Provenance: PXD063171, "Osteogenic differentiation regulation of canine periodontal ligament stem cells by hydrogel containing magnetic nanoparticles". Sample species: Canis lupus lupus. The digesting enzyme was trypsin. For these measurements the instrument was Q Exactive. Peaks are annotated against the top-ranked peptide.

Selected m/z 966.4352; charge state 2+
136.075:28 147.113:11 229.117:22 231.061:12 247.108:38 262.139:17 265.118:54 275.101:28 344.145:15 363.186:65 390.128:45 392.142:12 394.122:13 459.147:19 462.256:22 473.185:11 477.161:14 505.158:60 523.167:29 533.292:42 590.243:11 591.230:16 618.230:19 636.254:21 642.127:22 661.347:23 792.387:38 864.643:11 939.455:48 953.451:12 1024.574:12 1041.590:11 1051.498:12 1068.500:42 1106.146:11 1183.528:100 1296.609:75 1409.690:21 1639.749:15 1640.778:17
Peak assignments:
  136.075 immonium Y
  147.113 y1
  229.117 int DL
  231.061 int DD
  262.139 y2
  265.118 a2
  275.101 b2-18
  344.145 int DDL
  363.186 y3
  390.128 b3-18
  392.142 int DEF
  394.122 int YDD
  462.256 y4
  505.158 b4-18
  523.167 b4
  533.292 y5
  618.230 b5-18
  636.254 b5
  661.347 y6
  792.387 y7
  939.455 y8
  1068.500 y9
  1183.528 y10
  1296.609 y11
  1409.690 y12
  1639.749 y14
Proposed sequence: EYDDLLDEFMQAVTDK [secure]
PTMs: none
Formula: C84H126N18O32S
Theoretical neutral mass: 1930.8506 Da
Matched intensity: 80%
Bond coverage: 13 of 15
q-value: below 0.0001
Species: Canis lupus
Neutral mass: 1930.856 Da
Residues the ladder does not order: E1-Y2